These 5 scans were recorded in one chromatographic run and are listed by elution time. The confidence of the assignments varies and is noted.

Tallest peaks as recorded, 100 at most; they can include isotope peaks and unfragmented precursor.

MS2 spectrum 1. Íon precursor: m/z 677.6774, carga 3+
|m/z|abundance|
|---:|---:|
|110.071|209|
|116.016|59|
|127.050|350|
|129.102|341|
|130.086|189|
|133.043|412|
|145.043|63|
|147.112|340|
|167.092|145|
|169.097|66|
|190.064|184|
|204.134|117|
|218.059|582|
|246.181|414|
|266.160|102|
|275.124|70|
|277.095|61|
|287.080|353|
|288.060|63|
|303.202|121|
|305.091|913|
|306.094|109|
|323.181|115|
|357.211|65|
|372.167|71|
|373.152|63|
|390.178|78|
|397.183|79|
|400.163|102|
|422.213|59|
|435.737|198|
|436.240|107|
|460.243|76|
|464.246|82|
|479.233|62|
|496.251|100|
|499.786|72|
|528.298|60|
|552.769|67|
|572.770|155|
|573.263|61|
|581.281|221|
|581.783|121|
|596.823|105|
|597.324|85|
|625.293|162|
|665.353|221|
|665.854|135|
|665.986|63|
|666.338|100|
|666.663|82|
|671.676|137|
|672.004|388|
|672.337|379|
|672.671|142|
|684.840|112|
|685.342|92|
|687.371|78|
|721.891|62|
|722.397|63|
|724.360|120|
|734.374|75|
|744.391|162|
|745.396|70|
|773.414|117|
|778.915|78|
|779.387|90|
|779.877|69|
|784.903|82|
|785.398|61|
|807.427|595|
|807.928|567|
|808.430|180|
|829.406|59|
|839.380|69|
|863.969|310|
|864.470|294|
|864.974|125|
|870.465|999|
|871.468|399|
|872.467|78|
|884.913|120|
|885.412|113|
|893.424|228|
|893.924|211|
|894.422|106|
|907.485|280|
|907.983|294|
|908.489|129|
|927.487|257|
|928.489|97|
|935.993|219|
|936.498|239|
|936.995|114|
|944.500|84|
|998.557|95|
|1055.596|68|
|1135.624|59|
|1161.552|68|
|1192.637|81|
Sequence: C[+57.0215]GSLGNIHH[+57.0215]KPGGGQVEVK (prob. 0.65); alternatively C[+57.0215]GSLGNIHHK[+57.0215]PGGGQVEVK (prob. 0.10)
Peaks accounted for under the best match:
870.47 y9
305.09 b3
807.43 y15++
218.06 b2
807.93 y15++ isotope
246.18 y2
133.04 a1
871.47 y9 isotope
672.00 precursor-NH3+++
672.34 precursor-NH3+++ isotope
287.08 b3-H2O
129.10 y1-H2O
147.11 y1
863.97 y16++
864.47 y16++ isotope
907.98 y17++ isotope
907.49 y17++
927.49 y18-NH3++
936.50 y18++ isotope
893.42 b17++
581.28 b10++
665.35 y12++
935.99 y18++
893.92 b17++ isotope
110.07 Imm-H
435.74 y9++
130.09 y1-NH3
190.06 a2
808.43 y15++ 2nd isotope
572.77 b10-NH3++
672.67 precursor-NH3+++ 2nd isotope
671.68 precursor-H2O+++
665.85 y12++ isotope
908.49 y17++ 2nd isotope
864.97 y16++ 2nd isotope
581.78 b10++ isotope
884.91 b17-NH3++
773.41 y8
323.18 int. H[+57.0215]K
937.00 y18++ 2nd isotope
885.41 b17-NH3++ isotope
306.09 b3 isotope
436.24 y9++ isotope
894.42 b17++ 2nd isotope
596.82 y11++
400.16 b4-H2O
496.25 int. PGGGQV
998.56 y10
597.32 y11++ isotope
1192.64 y11
397.18 int. PGGGQ
872.47 y9 2nd isotope
778.92 y14++
460.24 int. HH[+57.0215]K
499.79 y10++
839.38 b8
1161.55 b10
357.21 y3-H2O
722.40 y13++ isotope
721.89 y13++
277.10 a3
422.21 int. GNIH

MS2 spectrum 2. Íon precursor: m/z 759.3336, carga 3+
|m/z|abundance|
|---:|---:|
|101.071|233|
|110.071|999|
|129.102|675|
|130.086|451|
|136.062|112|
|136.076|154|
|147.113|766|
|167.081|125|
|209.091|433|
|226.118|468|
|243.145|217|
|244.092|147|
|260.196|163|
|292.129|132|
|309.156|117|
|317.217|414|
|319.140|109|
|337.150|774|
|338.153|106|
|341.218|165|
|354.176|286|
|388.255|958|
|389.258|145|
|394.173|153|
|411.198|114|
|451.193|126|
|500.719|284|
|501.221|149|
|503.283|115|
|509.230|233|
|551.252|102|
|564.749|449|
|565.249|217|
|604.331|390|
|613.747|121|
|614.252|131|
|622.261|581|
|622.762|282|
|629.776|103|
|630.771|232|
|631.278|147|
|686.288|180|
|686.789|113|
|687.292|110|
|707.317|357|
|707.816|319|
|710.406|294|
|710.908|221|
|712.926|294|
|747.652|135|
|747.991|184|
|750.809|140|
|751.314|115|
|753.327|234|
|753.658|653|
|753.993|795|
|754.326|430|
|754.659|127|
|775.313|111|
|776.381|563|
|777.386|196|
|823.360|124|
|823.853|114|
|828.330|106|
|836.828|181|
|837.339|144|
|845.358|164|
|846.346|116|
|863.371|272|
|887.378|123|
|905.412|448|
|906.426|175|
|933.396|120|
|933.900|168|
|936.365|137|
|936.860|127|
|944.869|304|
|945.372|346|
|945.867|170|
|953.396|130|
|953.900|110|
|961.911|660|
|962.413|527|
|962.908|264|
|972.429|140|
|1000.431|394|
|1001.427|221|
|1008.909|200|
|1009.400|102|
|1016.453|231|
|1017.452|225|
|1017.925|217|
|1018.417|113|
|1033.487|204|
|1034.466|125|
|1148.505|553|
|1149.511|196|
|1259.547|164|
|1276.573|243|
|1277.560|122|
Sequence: KD[-18.0106]QGGYTMHQDQEGDTDAGLK (prob. 0.90)
Error: -1.0 ppm
Explained intensity: 84%
Cleavages seen: 16 of 20
Source protein: Microtubule-associated protein tau (MAPT, P10636)
Order taken from the database: K1-D2, G5-Y6, T7-M8, G14-D15
Peaks accounted for:
110.07 Imm-H
388.26 y4
753.99 precursor-NH3+++ isotope
337.15 b3-NH3
147.11 y1
129.10 y1-H2O
961.91 y18++
753.66 precursor-NH3+++
622.26 b11++
776.38 y8
1148.51 y11
962.41 y18++ isotope
226.12 b2
130.09 y1-NH3
564.75 b10++
905.41 y9
209.09 b2-NH3
754.33 precursor-NH3+++ 2nd isotope
317.22 y3
1000.43 b9
604.33 y6
707.32 y13++
945.37 b17++ isotope
707.82 y13++ isotope
944.87 b17++
354.18 b3
500.72 b9++
622.76 b11++ isotope
863.37 b8
962.91 y18++ 2nd isotope
1276.57 y12
753.33 precursor-H2O+++
101.07 Imm-Q
1016.45 y10-NH3
1017.45 y10-NH3 isotope
1001.43 b9 isotope
565.25 b10++ isotope
1033.49 y10
1008.91 b19++
1149.51 y11 isotope
777.39 y8 isotope
836.83 b15++
686.29 b12++
945.87 b17++ 2nd isotope
933.90 y17++ isotope
1259.55 y12-NH3
845.36 b8-H2O
260.20 y2
136.08 Imm-Y
394.17 b4-NH3
501.22 b9++ isotope
244.09 int. QD
389.26 y4 isotope
750.81 b13++
972.43 a9
936.37 b17-NH3++
614.25 b6-NH3
953.40 y18-NH3++
936.86 b17-NH3++ isotope
754.66 precursor-NH3+++ 3rd isotope
451.19 b5-NH3
823.36 y15++
613.75 b11-NH3++
933.40 y17++
846.35 b8-NH3
503.28 y5
751.31 b13++ isotope
411.20 b4
686.79 b12++ isotope
687.29 b12++ 2nd isotope
953.90 y18-NH3++ isotope
338.15 b3-NH3 isotope
828.33 b15-NH3++
629.78 y12-H2O++

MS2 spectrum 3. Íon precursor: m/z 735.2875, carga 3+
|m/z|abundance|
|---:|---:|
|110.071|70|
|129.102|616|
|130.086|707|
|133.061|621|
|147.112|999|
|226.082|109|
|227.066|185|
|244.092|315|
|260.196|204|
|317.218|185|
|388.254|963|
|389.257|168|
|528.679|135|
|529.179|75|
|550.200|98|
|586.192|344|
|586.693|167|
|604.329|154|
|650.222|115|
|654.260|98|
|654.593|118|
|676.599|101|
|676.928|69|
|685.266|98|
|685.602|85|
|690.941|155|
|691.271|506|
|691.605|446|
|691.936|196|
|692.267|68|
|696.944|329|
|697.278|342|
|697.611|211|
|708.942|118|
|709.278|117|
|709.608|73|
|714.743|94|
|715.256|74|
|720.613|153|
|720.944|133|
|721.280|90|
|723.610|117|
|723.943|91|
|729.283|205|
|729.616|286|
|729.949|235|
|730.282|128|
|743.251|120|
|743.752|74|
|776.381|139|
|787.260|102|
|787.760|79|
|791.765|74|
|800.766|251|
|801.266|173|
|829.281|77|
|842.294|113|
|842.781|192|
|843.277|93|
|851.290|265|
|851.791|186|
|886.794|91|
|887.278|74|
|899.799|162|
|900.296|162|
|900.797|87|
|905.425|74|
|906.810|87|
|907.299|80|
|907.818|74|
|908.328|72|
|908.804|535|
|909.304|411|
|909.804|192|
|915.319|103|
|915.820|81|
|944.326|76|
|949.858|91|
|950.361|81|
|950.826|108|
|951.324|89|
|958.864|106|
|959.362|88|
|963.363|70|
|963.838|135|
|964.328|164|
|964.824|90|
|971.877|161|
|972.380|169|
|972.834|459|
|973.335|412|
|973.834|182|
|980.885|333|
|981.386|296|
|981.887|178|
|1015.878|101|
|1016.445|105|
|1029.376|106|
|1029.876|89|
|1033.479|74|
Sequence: DQGGYTMHQDQEGDTDAGLK with a calcium ion in place of two protons (+37.947 Da) (unlocalised) (prob. 0.90)
Source protein: Microtubule-associated protein tau (MAPT, P10636)
Peaks accounted for:
147.11 y1
388.25 y4
130.09 y1-NH3
129.10 y1-H2O
908.80 b16++
972.83 b18++
973.34 b18++ isotope
909.30 b16++ isotope
586.19 b10++
697.28 y19+++ isotope
980.89 y18++
696.94 y19+++
244.09 b2
981.39 y18++ isotope
729.62 precursor-H2O+++ isotope
851.29 b15++
800.77 b14++
729.95 precursor-H2O+++ 2nd isotope
697.61 y19+++ 2nd isotope
729.28 precursor-H2O+++
260.20 y2
909.80 b16++ 2nd isotope
842.78 b15-NH3++
851.79 b15++ isotope
227.07 b2-NH3
317.22 y3
973.83 b18++ 2nd isotope
981.89 y18++ 2nd isotope
801.27 b14++ isotope
972.38 y18-H2O++ isotope
389.26 y4 isotope
586.69 b10++ isotope
964.33 b18-NH3++
900.30 b16-H2O++ isotope
899.80 b16-H2O++
971.88 y18-H2O++
604.33 y6
776.38 y8
730.28 precursor-H2O+++ 3rd isotope
743.25 b13++
654.59 y18+++ isotope
650.22 b11++
226.08 b2-H2O
1029.38 b19++
1016.45 y10-NH3
654.26 y18+++
714.74 b12++
843.28 b15-NH3++ isotope
964.82 b18-NH3++ isotope
1029.88 b19++ isotope
900.80 b16-H2O++ 2nd isotope
944.33 b17++
743.75 b13++ isotope
905.43 y9
1033.48 y10
791.77 b14-H2O++
110.07 Imm-H

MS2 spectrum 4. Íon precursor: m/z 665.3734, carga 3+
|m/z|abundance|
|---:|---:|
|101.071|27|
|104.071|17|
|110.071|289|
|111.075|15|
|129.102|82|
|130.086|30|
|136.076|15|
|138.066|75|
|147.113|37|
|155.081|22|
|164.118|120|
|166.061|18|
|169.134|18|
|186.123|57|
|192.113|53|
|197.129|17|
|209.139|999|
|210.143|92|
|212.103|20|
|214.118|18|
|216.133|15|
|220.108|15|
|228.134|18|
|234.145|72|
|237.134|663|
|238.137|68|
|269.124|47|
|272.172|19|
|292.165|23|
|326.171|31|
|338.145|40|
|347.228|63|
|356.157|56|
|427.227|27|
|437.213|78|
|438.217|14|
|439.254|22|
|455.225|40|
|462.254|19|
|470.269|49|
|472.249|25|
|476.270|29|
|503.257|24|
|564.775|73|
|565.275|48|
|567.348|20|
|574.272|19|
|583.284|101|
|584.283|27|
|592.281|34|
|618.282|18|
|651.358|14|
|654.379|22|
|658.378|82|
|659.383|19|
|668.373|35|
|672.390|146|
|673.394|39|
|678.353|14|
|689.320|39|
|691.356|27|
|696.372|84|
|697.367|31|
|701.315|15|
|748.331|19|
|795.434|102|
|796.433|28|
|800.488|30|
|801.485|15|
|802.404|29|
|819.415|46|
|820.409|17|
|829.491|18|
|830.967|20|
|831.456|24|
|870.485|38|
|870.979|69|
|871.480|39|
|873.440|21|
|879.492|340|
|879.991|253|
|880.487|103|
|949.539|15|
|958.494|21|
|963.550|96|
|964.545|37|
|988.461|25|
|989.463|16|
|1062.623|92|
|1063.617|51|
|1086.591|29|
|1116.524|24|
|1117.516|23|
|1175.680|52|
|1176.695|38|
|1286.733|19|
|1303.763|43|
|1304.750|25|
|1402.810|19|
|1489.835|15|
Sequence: HVPGGGSVQIVYKPVD[+14.0157]LSK (prob. 0.85)
Error: -0.6 ppm
Explained intensity: 70%
Cleavages seen: 13 of 18
Source protein: Microtubule-associated protein tau (MAPT, P10636)
Order taken from the database: H1-V2, G4-S7, P14-V15
Peaks accounted for:
209.14 a2
237.13 b2
879.49 y17++
110.07 Imm-H
879.99 y17++ isotope
672.39 y6
880.49 y17++ 2nd isotope
963.55 y8
210.14 a2 isotope
1062.62 y9
129.10 y1-H2O
234.15 y2
870.98 y17-NH3++
238.14 b2 isotope
347.23 y3
356.16 int. PGGGS
1063.62 y9 isotope
269.12 int. PGGG
819.42 b9
1303.76 y11
455.23 int. PGGGSV
673.39 y6 isotope
871.48 y17-NH3++ isotope
870.49 y17-H2O++
147.11 y1
592.28 b7
326.17 int. PVD[+14.0157]
130.09 y1-NH3
800.49 y7
476.27 y4
691.36 b8
101.07 Imm-Q
292.17 int. YK
155.08 int. PG
439.25 int. PVD[+14.0157]L
654.38 y6-H2O
212.10 int. PGG
830.97 y16++
574.27 b7-H2O
1402.81 y12
1286.73 y11-NH3
169.13 int. VP-CO
228.13 int. VQ
197.13 int. VP
801.49 y7 isotope
216.13 y2-H2O
111.08 Imm-H isotope
136.08 Imm-Y

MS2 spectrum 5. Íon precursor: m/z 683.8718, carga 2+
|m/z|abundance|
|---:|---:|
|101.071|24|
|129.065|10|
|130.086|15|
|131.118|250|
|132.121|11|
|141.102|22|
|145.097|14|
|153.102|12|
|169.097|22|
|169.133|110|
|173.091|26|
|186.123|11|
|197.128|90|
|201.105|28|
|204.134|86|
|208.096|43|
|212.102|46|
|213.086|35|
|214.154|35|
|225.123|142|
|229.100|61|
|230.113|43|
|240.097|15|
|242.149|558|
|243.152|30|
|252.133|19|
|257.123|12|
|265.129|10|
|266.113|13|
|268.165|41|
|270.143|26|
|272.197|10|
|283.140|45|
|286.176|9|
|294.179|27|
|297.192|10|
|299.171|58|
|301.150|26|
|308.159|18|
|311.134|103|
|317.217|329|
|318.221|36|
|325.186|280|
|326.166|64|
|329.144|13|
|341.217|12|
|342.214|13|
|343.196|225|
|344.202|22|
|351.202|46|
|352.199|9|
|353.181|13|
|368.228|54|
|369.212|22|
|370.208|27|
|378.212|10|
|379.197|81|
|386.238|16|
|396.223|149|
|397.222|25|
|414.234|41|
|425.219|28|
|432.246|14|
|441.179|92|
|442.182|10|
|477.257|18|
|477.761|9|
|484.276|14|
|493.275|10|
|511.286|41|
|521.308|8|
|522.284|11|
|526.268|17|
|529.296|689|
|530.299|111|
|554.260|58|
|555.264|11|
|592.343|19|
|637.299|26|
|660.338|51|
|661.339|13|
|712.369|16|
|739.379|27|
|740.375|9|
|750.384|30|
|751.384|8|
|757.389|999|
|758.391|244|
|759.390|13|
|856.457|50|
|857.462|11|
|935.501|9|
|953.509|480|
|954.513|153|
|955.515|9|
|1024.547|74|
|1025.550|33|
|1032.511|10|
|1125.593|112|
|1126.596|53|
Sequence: no confident match

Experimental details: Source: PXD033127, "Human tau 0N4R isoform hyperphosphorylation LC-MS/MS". The specimen is from Homo sapiens. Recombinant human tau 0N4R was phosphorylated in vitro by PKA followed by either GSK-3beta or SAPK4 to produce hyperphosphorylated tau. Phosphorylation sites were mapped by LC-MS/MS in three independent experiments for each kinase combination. Sample details: material: recombinant tau 0N4R protein; genotype: wild type tau; treatment: PKA then SAPK4 phosphorylation. Digestion enzyme: trypsin. Spectra were acquired on Q Exactive.